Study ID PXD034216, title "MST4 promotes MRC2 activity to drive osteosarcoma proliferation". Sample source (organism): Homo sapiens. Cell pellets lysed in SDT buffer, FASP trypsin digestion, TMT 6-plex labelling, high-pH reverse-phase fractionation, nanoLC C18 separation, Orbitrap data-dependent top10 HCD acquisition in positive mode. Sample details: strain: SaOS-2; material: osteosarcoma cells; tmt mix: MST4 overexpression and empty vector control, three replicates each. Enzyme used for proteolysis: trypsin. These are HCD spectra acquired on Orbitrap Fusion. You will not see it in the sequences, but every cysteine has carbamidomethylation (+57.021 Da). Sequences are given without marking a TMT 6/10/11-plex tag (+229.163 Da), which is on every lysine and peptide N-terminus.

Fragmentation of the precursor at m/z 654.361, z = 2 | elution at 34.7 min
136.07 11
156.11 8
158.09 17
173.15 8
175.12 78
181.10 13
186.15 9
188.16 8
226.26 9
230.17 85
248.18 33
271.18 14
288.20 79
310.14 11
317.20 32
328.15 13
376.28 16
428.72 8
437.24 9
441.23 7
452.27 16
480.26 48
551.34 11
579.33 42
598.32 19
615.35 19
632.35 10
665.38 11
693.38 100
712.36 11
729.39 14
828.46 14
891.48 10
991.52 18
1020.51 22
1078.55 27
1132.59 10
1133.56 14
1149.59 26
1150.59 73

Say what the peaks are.
175.12 = y1 +R; 288.20 = y2 +L; 615.35 = y5 +PTE; 729.39 = y6 +N; 828.46 = y7 +V; 991.52 = y8 +Y; 317.20 = b1 +S; 480.26 = b2 +Y; 579.33 = b3 +V; 693.38 = b4 +N; 891.48 = b6 +PT; 1020.51 = b7 +E; 158.09 = y1-NH3; 271.18 = y2-NH3; 598.32 = y5-NH3; 712.36 = y6-NH3; 452.27 = a2; 665.38 = a4; 310.14 = int PTE-H2O; 328.15 = int PTE; 441.23 = int PTEL; 136.07 = immonium Y; 230.17 = intact tag

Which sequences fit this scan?
SYVNPTELR
Reliability: 0.99

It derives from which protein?
Ral GTPase-activating protein subunit beta (RALGAPB, Q86X10), residues 603 to 611.